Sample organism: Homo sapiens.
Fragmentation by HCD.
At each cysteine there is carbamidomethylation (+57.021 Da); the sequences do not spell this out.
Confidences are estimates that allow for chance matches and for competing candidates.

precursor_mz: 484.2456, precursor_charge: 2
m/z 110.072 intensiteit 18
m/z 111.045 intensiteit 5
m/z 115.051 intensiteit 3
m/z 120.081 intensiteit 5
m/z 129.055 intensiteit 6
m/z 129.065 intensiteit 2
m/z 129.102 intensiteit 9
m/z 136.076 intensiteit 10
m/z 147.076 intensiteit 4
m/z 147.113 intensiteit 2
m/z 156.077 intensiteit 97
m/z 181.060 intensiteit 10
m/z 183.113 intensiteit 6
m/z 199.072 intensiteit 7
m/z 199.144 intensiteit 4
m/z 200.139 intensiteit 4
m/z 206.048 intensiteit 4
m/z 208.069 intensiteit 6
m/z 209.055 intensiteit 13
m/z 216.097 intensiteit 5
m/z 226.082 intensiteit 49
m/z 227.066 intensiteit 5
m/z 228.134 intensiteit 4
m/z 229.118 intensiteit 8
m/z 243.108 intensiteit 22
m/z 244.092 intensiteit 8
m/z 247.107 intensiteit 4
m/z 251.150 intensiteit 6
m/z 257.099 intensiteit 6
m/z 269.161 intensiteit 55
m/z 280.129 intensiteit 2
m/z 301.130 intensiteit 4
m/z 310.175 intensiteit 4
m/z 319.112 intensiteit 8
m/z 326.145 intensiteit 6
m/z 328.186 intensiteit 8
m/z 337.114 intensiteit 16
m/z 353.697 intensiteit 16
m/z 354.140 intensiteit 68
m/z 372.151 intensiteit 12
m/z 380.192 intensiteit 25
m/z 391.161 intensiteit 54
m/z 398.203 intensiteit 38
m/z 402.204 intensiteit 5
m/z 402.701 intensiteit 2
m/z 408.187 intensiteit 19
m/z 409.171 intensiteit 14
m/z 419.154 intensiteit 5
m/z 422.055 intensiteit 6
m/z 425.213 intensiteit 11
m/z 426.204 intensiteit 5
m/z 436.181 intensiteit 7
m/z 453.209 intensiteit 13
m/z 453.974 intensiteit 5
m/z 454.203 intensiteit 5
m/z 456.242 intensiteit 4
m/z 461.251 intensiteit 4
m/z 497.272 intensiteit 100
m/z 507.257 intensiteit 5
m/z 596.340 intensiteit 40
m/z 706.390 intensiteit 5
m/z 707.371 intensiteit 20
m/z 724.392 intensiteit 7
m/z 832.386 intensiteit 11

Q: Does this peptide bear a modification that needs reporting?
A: No, none to report.

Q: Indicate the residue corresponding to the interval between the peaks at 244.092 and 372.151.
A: The residue mass of glutamine (Q) is 128.059, which matches the gap of 128.059.

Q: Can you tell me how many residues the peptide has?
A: The peptide is 8 residues long.

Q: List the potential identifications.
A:
* ENQVVELH (firm, 99%)

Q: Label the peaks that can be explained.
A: imm. H 110.072, y1 156.077, internal VV 199.144, internal QV-CO 200.139, a2 216.097, b2-H2O 226.082, b2-NH3 227.066, internal QV 228.134, internal VE 229.118, internal NQ 243.108, b2 244.092, y2-H2O 251.150, y2 269.161, internal VVE-H2O 310.175, internal VVE 328.186, y6-H2O^2 353.697, b3-H2O 354.140, b3 372.151, y3-H2O 380.192, y3 398.203, b4-H2O 453.209, internal QVVE 456.242, y4 497.272, y5 596.340, y6-H2O 706.390, y6-NH3 707.371, y6 724.392